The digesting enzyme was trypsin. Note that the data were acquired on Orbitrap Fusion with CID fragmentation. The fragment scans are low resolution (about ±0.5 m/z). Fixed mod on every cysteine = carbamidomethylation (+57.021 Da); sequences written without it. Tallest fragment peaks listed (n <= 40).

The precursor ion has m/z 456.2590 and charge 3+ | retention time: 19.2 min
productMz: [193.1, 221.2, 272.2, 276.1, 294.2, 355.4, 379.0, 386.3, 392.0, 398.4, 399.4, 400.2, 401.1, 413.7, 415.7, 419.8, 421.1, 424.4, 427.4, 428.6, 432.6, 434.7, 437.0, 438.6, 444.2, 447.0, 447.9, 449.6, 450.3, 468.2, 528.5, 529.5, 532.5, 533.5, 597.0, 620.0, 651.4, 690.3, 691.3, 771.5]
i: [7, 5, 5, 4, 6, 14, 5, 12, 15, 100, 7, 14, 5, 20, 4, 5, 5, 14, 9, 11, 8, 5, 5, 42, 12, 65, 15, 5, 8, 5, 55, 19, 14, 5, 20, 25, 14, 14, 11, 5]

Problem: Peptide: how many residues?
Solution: Its length is 12 residues.

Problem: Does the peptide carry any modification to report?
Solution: None.

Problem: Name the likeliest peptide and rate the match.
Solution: SSHGVKLEEPRK 99%

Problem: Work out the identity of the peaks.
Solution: 294.2 b3-H2O, 355.4 b7++, 386.3 y6++, 398.4 y10+++, 400.2 y3, 401.1 y3 isotope, 419.8 b8++, 427.4 y11+++, 468.2 b5, 528.5 y9++, 597.0 y10++, 771.5 y6

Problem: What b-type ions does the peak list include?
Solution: b5, b7 and b8.

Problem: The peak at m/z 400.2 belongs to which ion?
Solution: m/z 400.2 is assigned as y3, that is, the last 3 residues (PRK), charge 1+.